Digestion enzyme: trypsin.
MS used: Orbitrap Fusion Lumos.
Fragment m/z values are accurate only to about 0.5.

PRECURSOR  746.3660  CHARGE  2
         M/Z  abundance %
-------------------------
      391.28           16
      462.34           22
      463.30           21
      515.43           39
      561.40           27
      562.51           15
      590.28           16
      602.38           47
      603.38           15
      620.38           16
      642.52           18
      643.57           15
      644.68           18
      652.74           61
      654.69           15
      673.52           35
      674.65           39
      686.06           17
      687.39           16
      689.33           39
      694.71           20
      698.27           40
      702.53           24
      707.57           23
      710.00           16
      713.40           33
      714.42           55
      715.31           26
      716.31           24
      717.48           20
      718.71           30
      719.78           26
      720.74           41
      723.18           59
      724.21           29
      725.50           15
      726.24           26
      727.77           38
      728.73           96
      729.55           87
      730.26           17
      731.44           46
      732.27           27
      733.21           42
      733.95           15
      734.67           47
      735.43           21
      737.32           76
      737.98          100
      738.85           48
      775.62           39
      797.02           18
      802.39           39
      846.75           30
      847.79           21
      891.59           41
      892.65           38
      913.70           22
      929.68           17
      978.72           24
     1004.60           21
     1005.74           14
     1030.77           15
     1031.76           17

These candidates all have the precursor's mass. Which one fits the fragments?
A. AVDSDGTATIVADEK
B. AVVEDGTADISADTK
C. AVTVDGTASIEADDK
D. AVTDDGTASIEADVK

Candidate A: AVDSDGTATIVADEK. Looking at matched b and y ions, we get 10 for A, 1 for B, 4 for C and 3 for D.

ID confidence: very strong
Assignments: [(737.32, "parent-H2O++"), (775.62, "y7"), (674.65, "y6"), (846.75, "y8"), (561.40, "y5"), (913.70, "b10-H2O"), (462.34, "y4"), (1004.60, "y10"), (847.79, "y8 iso1"), (929.68, "y9-H2O"), (391.28, "y3"), (1030.77, "b11"), (1005.74, "y10 iso1")]